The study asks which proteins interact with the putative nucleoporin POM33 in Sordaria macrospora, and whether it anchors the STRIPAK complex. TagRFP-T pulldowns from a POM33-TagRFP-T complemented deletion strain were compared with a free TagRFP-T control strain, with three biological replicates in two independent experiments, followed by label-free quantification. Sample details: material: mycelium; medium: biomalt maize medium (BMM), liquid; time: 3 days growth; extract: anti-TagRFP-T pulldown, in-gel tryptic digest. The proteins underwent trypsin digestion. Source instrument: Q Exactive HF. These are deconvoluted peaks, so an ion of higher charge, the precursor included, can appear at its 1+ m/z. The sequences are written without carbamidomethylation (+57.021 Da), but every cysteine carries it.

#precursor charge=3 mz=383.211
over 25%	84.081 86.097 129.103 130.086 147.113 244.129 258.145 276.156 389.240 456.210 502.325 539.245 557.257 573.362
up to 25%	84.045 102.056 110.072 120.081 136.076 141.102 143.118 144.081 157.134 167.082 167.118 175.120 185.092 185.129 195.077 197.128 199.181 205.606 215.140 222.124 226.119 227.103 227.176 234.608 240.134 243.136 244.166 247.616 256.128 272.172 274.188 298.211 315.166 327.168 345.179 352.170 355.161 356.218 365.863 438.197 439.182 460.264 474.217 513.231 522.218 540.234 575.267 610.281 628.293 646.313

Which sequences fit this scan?
KDETTALLEK (very strong, 99%)

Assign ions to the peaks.
immonium L/I 86.097
y3 389.240
immonium K-NH3 84.081
y2-H2O 258.145
y1 147.113
y2 276.156
y4 502.325
y1-H2O 129.103
y5 573.362
b5-H2O 557.257
y1-NH3 130.086
b4-H2O 456.210
b2 244.129
AL internal 185.129
LL-CO internal 199.181
AL-CO internal 157.134
LL internal 227.176
LE-CO internal 215.140
LE internal 243.136
b4 474.217
b5 575.267
b6-H2O 628.293
b3-H2O 355.161
immonium E 102.056
b2-H2O 226.119
immonium E-H2O 84.045
b2-NH3 227.103
a3 345.179
ALL internal 298.211
LLE internal 356.218